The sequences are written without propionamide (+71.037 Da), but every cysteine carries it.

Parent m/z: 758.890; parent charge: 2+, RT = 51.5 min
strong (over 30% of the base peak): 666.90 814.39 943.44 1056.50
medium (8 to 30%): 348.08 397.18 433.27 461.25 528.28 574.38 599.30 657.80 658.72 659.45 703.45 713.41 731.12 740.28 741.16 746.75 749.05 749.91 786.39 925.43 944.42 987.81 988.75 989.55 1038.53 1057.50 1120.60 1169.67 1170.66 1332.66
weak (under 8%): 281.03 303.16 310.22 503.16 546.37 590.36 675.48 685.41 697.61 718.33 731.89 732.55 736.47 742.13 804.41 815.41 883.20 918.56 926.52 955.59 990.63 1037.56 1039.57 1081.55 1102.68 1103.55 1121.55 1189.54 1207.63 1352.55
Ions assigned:
ion	m/z
y8	943.44
y9	1056.50
y7	814.39
y11++	666.90
y6	713.41
b4	461.25
b5	574.38
b10	1120.60
y10	1169.67
b6	703.45
y3	397.18
b3 or y6-H2O++	348.08
b9	989.55
y8 13C	944.42
y4	528.28
y9 13C	1057.50
a4	433.27
parent-H2O++	749.91
b7-H2O	786.39
y11-H2O++	657.80
y9-H2O	1038.53
y8-H2O	925.43
y5	599.30
y10 13C	1170.66
y11	1332.66
y7 13C	815.41
b11	1207.63
b8	918.56
b9 13C	990.63
b7	804.41
b10-H2O	1102.68
a5	546.37
y8-H2O 13C	926.52
y2	310.22
b10 13C	1121.55
b11-H2O	1189.54
b6-H2O	685.41
a6	675.48
Call: IAYILETNAMSYK
Chance of being right: 99%
Formula: C69H109N15O21S | Calculated mass: 1515.7643 Da | Share of listed intensity explained: 76% | Order not shown by the fragments: I1-A2, Y12-K13

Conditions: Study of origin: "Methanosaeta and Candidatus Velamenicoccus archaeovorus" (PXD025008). Recorded for this sample: run type: fraction series; organism: Methanosaeta and Candidatus Velamenicoccus archaeovorus (enrichment culture); material: cells; medium: methanogenic medium with limonene as carbon source; extract: 10 000 S pellet (10kS cells); fraction: gel slice 02. The proteins had been digested by trypsin. Instrument: LTQ Orbitrap Velos (fragmentation by CID). Fragment m/z values are accurate only to about 0.5.